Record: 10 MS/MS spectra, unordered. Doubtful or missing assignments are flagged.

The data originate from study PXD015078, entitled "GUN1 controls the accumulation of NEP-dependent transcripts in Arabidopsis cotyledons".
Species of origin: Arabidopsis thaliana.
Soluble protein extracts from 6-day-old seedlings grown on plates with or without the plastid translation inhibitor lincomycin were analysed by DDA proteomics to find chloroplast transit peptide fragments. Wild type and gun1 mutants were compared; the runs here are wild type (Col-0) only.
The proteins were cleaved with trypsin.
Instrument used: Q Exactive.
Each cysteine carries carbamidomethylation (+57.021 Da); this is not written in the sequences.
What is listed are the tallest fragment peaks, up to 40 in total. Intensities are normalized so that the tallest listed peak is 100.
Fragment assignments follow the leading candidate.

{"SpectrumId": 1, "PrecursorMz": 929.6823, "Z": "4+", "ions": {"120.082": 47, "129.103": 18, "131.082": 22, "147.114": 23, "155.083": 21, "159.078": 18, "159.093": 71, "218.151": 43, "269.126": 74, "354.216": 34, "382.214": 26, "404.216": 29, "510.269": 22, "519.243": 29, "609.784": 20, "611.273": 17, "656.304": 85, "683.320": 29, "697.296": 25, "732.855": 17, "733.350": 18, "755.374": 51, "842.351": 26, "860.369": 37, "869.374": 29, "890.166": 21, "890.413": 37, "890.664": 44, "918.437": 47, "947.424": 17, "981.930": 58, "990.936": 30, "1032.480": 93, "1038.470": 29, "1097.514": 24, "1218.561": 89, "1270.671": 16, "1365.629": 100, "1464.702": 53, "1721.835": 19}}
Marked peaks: 147.11 [y1], 218.15 [y2], 404.22 [y4], 519.24 [y5], 656.30 [y6], 755.37 [y7], 918.44 [y8], 1032.48 [y9], 1218.56 [y10], 609.78 [y10^2], 1365.63 [y11], 683.32 [y11^2], 1464.70 [y12], 732.86 [y12^2], 1721.84 [y15], 890.17 [y32^4], 159.08 [b2], 869.37 [b16^2], 129.10 [y1-H2O], 860.37 [b16-H2O^2], 131.08 [a2], 155.08 [int(PG)], 269.13 [int(PGN)], 382.21 [int(PGNI)], 510.27 [int(PGNIQ)], 120.08 [imm. F], 159.09 [imm. W], 733.35 [y12^2 13C], 890.41 [y32^4 13C], 890.66 [y32^4 13C2]
Hits:
1. ASPGNIQGCDLHEGDWGTVGSIVFWNYVHDGEAK	90%

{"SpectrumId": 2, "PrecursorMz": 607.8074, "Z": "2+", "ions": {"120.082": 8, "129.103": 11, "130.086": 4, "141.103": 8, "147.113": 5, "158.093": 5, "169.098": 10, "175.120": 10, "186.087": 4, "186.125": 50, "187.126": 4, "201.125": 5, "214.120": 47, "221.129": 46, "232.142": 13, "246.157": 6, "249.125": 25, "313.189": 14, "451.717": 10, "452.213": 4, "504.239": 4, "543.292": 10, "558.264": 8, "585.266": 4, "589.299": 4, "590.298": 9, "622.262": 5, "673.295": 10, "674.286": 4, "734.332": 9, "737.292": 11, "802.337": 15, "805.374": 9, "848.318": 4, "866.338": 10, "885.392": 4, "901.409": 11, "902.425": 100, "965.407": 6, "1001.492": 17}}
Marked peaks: 175.12 [y1], 246.16 [y2], 504.24 [y4], 734.33 [y6], 805.37 [y7], 902.43 [y8], 451.72 [y8^2], 1001.49 [y9], 214.12 [b2], 313.19 [b3], 158.09 [y1-NH3], 885.39 [y8-NH3], 186.13 [a2], 141.10 [int(PA-CO)], 169.10 [int(PA)], 187.13 [a2 13C]
Hits:
1. NVVPATEEEAR	99%

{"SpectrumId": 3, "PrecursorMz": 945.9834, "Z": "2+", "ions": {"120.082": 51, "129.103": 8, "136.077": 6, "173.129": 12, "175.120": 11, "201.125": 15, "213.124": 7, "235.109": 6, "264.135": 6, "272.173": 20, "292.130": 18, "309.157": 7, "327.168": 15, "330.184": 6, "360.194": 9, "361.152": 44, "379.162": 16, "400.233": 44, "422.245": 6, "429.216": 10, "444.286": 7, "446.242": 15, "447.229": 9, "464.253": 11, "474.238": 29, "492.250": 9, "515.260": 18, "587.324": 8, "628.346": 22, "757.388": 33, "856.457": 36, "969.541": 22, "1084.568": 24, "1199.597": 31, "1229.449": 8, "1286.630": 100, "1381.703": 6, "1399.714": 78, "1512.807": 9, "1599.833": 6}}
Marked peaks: 175.12 [y1], 272.17 [y2], 400.23 [y3], 515.26 [y4], 628.35 [y5], 757.39 [y6], 856.46 [y7], 969.54 [y8], 1084.57 [y9], 1199.60 [y10], 1286.63 [y11], 1399.71 [y12], 1512.81 [y13], 1599.83 [y14], 292.13 [b3], 379.16 [b4], 492.25 [b5], 1381.70 [y12-H2O], 361.15 [b4-H2O], 474.24 [b5-H2O], 587.32 [b6-H2O], 264.14 [a3], 464.25 [a5], 173.13 [int(SI-CO)], 201.13 [int(SI)], 235.11 [int(FS)], 120.08 [imm. F]
Hits:
1. SGFSILSDDIVEIDQPR	99%

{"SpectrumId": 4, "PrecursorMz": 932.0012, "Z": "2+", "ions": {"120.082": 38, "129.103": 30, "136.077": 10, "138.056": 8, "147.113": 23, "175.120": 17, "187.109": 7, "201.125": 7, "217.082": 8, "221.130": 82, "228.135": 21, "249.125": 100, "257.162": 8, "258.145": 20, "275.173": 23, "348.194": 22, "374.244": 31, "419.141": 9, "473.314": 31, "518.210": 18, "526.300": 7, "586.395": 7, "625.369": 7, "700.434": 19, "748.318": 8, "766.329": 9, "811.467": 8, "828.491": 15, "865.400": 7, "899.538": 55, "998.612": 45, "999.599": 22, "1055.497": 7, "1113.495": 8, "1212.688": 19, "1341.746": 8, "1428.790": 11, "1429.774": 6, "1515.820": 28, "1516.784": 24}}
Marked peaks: 147.11 [y1], 275.17 [y2], 374.24 [y3], 473.31 [y4], 586.40 [y5], 700.43 [y6], 828.49 [y7], 899.54 [y8], 998.61 [y9], 1212.69 [y11], 1341.75 [y12], 1428.79 [y13], 1515.82 [y14], 249.13 [b2], 348.19 [b3], 766.33 [b7], 865.40 [b8], 129.10 [y1-H2O], 257.16 [y2-H2O], 258.15 [y2-NH3], 811.47 [y7-NH3], 748.32 [b7-H2O], 221.13 [a2], 187.11 [int(VS)], 217.08 [int(SE)], 228.14 [int(NI)], 419.14 [int(SSED)], 120.08 [imm. F]
Hits:
1. TFVSSEDVVAQNIVVQK	99%

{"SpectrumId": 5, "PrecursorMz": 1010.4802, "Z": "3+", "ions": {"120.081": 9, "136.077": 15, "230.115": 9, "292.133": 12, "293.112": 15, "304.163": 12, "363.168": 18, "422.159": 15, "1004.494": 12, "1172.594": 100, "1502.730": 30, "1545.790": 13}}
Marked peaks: 304.16 [y2], 1004.49 [y8], 1172.59 [y10], 1502.73 [y14], 293.11 [b2], 422.16 [b3], 230.12 [int(TGA)], 120.08 [imm. F], 136.08 [imm. Y]
Hits:
1. YEEMVQFMEQLVTGATPAEELTVEER	60%

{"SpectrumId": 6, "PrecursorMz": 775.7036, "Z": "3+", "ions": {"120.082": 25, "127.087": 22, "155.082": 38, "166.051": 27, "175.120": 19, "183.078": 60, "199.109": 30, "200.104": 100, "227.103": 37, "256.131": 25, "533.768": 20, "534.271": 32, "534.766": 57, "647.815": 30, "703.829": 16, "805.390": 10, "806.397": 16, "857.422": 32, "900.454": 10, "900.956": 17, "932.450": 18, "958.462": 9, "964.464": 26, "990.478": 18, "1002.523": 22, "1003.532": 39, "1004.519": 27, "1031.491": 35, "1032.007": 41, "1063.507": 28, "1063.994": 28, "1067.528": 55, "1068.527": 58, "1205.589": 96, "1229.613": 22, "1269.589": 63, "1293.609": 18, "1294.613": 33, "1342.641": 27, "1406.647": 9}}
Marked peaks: 175.12 [y1], 1269.59 [y11], 1406.65 [y12], 703.83 [y12^2], 932.45 [y17^2], 1063.51 [y19^2], 200.10 [b2], 1205.59 [y11-CH4SO], 1342.64 [y12-CH4SO], 900.45 [y17-CH4SO^2], 183.08 [b2-NH3], 120.08 [imm. F], 900.96 [y17-CH4SO^2 13C]
Hits:
1. AQFDSTVGIHPSSAEEFVTM(+15.99)R	90%

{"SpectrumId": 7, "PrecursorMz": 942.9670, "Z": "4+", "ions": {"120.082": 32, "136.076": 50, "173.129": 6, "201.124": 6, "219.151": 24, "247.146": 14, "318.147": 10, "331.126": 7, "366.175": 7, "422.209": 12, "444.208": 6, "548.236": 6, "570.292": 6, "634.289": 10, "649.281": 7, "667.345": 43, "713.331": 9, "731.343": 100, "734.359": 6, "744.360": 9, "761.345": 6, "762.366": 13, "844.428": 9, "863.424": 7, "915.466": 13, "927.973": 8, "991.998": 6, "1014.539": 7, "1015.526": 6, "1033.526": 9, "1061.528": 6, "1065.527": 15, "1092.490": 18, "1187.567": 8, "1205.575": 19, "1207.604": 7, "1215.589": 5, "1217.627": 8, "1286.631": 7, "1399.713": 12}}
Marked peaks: 422.21 [y4], 634.29 [y6], 731.34 [y7], 366.18 [y7^2], 844.43 [y8], 915.47 [y9], 1014.54 [y10], 992.00 [y18^2], 1065.53 [y19^2], 247.15 [b2], 548.24 [b5], 649.28 [b6], 762.37 [b7], 863.42 [b8], 1092.49 [b11], 1205.58 [b12], 570.29 [y6-CH4SO], 667.35 [y7-CH4SO], 713.33 [y7-H2O], 1033.53 [y19-CH4SO^2], 744.36 [b7-H2O], 1187.57 [b12-H2O], 219.15 [a2], 173.13 [int(TV-CO)], 201.12 [int(TV)], 331.13 [int(TGGD)], 120.08 [imm. F], 136.08 [imm. Y]
Hits:
1. FVEGDTITGGDLYATVFENTLM(+15.99)NHLVALPPDAM(+15.99)GK	90%

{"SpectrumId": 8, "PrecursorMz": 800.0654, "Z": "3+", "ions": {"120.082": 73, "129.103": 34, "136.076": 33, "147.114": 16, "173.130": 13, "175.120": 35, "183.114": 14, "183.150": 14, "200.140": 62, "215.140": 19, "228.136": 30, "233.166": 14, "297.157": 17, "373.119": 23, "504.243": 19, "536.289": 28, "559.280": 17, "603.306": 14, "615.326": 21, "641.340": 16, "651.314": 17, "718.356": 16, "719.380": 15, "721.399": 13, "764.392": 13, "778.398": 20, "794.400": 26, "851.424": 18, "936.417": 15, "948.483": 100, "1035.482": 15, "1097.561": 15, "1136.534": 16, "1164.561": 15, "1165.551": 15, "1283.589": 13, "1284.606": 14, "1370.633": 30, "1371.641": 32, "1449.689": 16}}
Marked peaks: 175.12 [y1], 536.29 [y4], 651.31 [y5], 764.39 [y6], 851.42 [y7], 948.48 [y8], 1164.56 [y10], 1449.69 [y13], 373.12 [b3-NH3], 559.28 [b10-H2O^2], 794.40 [prec-NH3^3], 120.08 [imm. F]
Hits:
1. QNM(+15.99)PLLVHGEVTDPSIDVFDR	90%

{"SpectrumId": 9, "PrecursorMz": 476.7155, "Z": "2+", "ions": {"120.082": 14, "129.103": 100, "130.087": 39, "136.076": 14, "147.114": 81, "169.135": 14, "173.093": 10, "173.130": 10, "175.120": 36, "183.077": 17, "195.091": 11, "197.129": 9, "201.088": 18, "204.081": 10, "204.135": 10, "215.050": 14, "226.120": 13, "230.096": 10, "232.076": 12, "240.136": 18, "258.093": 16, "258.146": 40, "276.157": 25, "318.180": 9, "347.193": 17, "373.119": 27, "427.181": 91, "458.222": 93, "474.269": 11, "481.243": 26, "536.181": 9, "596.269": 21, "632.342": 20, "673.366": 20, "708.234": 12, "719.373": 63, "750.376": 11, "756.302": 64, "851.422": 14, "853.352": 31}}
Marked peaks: 147.11 [y1], 318.18 [y3], 481.24 [y4], 596.27 [y5], 756.30 [y6], 853.35 [y7], 427.18 [y7^2], 197.13 [b2], 129.10 [y1-H2O], 130.09 [y1-NH3], 169.14 [a2], 373.12 [int(PCD)], 536.18 [int(PCDY)], 136.08 [imm. Y]
Hits:
1. VPCDYGNK	99%

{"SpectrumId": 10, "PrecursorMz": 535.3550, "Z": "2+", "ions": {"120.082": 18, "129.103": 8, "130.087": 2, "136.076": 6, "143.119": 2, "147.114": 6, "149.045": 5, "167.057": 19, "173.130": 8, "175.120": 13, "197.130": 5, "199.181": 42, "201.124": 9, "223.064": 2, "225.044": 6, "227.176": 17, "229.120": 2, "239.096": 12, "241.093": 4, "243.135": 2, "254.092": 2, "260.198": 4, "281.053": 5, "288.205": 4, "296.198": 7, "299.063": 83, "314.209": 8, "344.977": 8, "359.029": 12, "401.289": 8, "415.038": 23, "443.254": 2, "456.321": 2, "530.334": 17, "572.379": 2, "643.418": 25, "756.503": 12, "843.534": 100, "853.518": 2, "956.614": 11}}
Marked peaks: 175.12 [y1], 288.21 [y2], 401.29 [y3], 530.33 [y4], 643.42 [y5], 756.50 [y6], 843.53 [y7], 956.61 [y8], 227.18 [b2], 314.21 [b3], 296.20 [b3-H2O], 199.18 [a2], 173.13 [int(LS-CO)], 201.12 [int(LS)], 243.14 [int(LE)], 443.25 [int(SLLE)]
Hits:
1. LLSLLELIR	99%